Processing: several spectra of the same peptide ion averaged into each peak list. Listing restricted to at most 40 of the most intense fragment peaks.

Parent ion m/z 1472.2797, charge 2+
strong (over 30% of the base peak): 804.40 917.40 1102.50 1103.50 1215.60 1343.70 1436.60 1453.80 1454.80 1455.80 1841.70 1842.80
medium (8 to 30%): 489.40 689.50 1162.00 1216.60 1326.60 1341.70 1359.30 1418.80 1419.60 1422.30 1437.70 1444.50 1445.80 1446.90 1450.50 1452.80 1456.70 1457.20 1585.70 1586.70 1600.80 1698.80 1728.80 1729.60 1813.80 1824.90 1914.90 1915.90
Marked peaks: 489.40 [y4], 689.50 [y6 +TV], 804.40 [y7 +D], 917.40 [y8 +L], 1102.50 [y10 +GQ], 1215.60 [y11 +L], 1343.70 [y12 +Q], 1585.70 [y14 +LE], 1698.80 [y15 +L], 1813.80 [y16 +D], 1914.90 [y17 +T], 1600.80 [b15], 1728.80 [b16 +Q], 1841.70 [b17 +L], 1326.60 [y12-NH3], 1341.70 [b13-NH3], 1453.80 [b14-H2O], 1824.90 [b17-NH3], 1103.50 [y10 isotope], 1216.60 [y11 isotope], 1586.70 [y14 isotope], 1842.80 [b17 isotope], 1915.90 [y17 isotope]
Likeliest peptide: NSVSSLLSQLTDLLEQLGQLDTVDLNK
Chance of being right: 90%
PTMs: none | Molecular formula: C126H215N33O47 | Theoretical neutral mass: 2942.5448 Da

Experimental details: The sample was taken from Rattus norvegicus. How were the ions fragmented? By CID. MS2 resolution: low (0.5 m/z tolerance).